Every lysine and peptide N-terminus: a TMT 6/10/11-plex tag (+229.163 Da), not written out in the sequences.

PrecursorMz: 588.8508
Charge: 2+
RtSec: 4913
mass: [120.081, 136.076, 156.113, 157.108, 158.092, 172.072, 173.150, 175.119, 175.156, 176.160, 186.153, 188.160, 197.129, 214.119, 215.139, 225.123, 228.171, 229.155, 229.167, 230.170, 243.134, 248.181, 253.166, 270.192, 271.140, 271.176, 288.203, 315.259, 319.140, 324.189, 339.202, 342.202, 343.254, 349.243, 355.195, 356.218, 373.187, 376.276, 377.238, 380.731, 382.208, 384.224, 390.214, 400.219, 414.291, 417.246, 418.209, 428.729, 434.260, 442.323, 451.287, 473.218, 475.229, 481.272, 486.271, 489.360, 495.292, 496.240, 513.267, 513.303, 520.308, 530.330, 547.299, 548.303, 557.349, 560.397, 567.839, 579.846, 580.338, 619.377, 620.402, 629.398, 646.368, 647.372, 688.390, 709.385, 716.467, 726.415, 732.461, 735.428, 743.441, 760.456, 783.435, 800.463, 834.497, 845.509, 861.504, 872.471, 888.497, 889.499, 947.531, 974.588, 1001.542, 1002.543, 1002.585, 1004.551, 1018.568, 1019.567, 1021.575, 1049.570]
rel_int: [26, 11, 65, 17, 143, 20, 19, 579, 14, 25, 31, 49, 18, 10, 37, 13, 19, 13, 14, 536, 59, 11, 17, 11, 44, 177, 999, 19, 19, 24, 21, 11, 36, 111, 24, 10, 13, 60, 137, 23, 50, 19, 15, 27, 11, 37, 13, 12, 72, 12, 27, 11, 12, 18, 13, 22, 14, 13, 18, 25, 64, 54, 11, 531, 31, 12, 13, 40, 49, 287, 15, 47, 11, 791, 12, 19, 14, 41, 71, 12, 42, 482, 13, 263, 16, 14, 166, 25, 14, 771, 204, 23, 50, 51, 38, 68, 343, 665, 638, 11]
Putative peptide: FGNVLELR (prob. 99%)
Modifications: only the fixed ones | Theoretical neutral mass: 1175.6865 Da | Precursor error: +0.4 ppm | Intensity explained: 70% | Bonds covered: 7 of 7 | Protein: Rasputin (rin, Q9NH72) | Protein positions: 516-523 | Organism: Drosophila melanogaster | Observed mass: 1175.687 Da
Annotated peaks: 120.081: imm. F | 157.108: y1-H2O | 158.092: y1-NH3 | 172.072: internal GN | 175.119: y1 | 214.119: internal NV | 215.139: internal LE-CO | 225.123: internal LE-H2O | 230.170: whole tag | 243.134: internal LE | 270.192: y2-H2O | 271.140: internal GNV | 271.176: y2-NH3 | 288.203: y2 | 324.189: internal VLE-H2O | 342.202: internal VLE | 349.243: a1 | 356.218: internal LEL | 377.238: b1 | 384.224: internal GNVL | 400.219: y3-NH3 | 417.246: y3 | 434.260: b2 | 513.303: y4-NH3 | 520.308: a3 | 530.330: y4 | 548.303: b3 | 579.846: precursor-H2O 2+ | 580.338: precursor-NH3 2+ | 619.377: a4 | 629.398: y5 | 647.372: b4 | 726.415: y6-NH3 | 732.461: a5 | 743.441: y6 | 760.456: b5 | 783.435: y7-NH3 | 800.463: y7 | 861.504: a6 | 872.471: b6-NH3 | 889.499: b6 | 974.588: a7 | 1002.585: b7

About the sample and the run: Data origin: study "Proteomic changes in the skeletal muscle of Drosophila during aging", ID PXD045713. Sampled organism(s): Drosophila melanogaster. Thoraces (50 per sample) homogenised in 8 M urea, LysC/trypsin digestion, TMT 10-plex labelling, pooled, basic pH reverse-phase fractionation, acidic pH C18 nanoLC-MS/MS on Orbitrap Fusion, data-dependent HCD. Digest: trypsin. Instrument: Orbitrap Fusion; fragmentation: HCD.